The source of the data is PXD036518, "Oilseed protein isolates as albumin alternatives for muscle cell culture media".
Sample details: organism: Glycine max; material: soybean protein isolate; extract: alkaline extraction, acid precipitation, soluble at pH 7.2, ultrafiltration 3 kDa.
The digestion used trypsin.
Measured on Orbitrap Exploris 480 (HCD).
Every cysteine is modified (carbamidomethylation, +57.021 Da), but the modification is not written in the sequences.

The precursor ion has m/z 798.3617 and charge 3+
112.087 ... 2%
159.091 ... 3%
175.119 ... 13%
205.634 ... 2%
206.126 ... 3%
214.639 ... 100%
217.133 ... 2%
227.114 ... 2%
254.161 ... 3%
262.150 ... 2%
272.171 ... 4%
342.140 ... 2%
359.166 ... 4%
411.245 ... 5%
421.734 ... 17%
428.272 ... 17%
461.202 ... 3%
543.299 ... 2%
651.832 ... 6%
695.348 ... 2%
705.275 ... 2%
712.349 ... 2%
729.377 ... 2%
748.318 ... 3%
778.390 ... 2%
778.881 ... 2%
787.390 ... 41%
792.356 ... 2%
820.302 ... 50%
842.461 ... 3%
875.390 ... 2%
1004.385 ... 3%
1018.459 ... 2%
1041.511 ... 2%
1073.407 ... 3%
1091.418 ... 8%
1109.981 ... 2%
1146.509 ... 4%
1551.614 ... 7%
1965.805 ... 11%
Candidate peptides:
  SRDWCDPSSPFTDLWDPRR [high]
Molecular formula: C104H149N31O33S; Calculated monoisotopic mass: 2392.0655 Da; Error: -0.9 ppm; Protein match: Seed maturation protein PM31 (PM31, Q9XET1); Observed mass: 2392.063 Da; Residues the ladder does not order: S1-D3, W4-C5, P7-S8, P10-D13, P17-R18
Fragment matches:
y3(2+): 214.64
b6: 820.30
y13(2+): 787.39
y3: 428.27
y6(2+): 421.73
y1: 175.12
b16: 1965.81
b9: 1091.42
b13: 1551.61
y10(2+): 651.83
y3-NH3: 411.25
b3: 359.17
int(PR): 254.16
b9-H2O: 1073.41
int(PFTD): 461.20
imm W: 159.09
y3-NH3(2+): 206.13
y6: 842.46
b8: 1004.39
parent-H2O(3+): 792.36
b2-NH3: 227.11
y5: 729.38
y5-NH3: 712.35
y4: 543.30
y13-NH3(2+): 778.88
imm R-NH3: 112.09
y8-NH3: 1041.51
b18(2+): 1109.98
b5: 705.28
b3-NH3: 342.14
y11(2+): 695.35
y13-H2O(2+): 778.39